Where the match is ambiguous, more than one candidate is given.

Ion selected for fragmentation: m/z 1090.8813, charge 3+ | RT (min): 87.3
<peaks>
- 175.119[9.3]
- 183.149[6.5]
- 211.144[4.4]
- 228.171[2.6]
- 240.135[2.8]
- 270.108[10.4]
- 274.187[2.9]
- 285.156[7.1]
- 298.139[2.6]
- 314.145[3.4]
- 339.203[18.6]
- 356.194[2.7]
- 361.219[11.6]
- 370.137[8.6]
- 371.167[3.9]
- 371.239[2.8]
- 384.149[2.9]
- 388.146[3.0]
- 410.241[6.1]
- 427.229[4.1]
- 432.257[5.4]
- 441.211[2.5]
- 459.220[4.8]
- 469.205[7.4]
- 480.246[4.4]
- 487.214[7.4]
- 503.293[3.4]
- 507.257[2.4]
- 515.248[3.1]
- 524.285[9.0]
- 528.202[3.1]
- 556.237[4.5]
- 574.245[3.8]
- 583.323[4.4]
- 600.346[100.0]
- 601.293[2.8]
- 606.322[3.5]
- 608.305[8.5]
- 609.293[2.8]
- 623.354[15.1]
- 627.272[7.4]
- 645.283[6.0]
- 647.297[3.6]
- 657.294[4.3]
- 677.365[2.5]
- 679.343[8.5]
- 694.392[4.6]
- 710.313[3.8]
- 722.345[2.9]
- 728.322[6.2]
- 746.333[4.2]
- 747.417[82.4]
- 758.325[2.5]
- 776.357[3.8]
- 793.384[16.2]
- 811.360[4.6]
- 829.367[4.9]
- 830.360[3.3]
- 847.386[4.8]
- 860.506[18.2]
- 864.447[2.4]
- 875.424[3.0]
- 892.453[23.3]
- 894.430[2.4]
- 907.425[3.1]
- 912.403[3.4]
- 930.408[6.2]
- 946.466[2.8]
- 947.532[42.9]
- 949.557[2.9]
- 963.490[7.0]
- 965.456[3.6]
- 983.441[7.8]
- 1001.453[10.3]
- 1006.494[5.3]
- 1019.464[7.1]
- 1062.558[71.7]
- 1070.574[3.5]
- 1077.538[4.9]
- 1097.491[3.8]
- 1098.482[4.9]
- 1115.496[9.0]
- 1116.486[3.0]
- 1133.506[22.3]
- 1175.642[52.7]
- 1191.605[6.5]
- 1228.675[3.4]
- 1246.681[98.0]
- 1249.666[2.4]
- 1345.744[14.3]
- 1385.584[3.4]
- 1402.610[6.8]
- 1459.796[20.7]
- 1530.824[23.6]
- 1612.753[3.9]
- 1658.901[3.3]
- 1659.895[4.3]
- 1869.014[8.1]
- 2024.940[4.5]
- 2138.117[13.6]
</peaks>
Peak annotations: 175.119 (y1 +R), 274.187 (y2 +V), 361.219 (y3 +S), 432.257 (y4 +A), 503.293 (y5 +A), 600.346 (y6 +P), 747.417 (y7 +F), 860.506 (y8 +L), 947.532 (y9 +S), 1062.558 (y10 +D), 1175.642 (y11 +I), 1246.681 (y12 +A), 1345.744 (y13 +V), 1459.796 (y14 +N), 1530.824 (y15 +A), 1658.901 (y16 +Q), 1869.014 (y18 +PL), 2138.117 (y21 +PGD), 388.146 (b5), 487.214 (b6 +V), 574.245 (b7 +S), 645.283 (b8 +A), 746.333 (b9 +T), 847.386 (b10 +T), 1019.464 (b12 +TA), 1133.506 (b13 +N), 1402.610 (b16 +PGD), 1612.753 (b18 +PL), 2024.940 (b22), 583.323 (y6-NH3), 1228.675 (y12-H2O), 370.137 (b5-H2O), 469.205 (b6-H2O), 556.237 (b7-H2O), 627.272 (b8-H2O), 728.322 (b9-H2O), 829.367 (b10-H2O), 930.408 (b11-H2O), 1001.453 (b12-H2O), 1115.496 (b13-H2O), 1116.486 (b13-NH3), 1385.584 (b16-NH3), 459.220 (a6), 183.149 (internal PL-CO), 211.144 (internal PL), 240.135 (internal PAA), 270.108 (internal PGD), 285.156 (internal ANV), 314.145 (internal QAN), 339.203 (internal PLQ), 356.194 (internal ANVA), 384.149 (internal NPGD), 410.241 (internal PLQA), 427.229 (internal LQAN), 480.246 (internal PGDPL), 524.285 (internal PLQAN), 608.305 (internal PGDPLQ), 623.354 (internal PLQANV), 1659.895 (y16 13C)
Peptide call: SADGGVSATTTANPGDPLQANVAIDSLFPAASVR
Est. probability: 0.99
Close rivals: -
Modified residues: none | Mass error: +1.7 ppm | Bond coverage: 25 of 33 | Taxon: Candidatus Methylomirabilis

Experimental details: The sample was taken from Candidatus Methylomirabilis lanthanidiphila. Sample details: material: enriched S-layer patches from bioreactor enrichment culture; medium: nitrite mineral medium with methane; extract: S-layer enrichment (SDS boiling, ultracentrifugation). Cleaved with trypsin. Run on Q Exactive.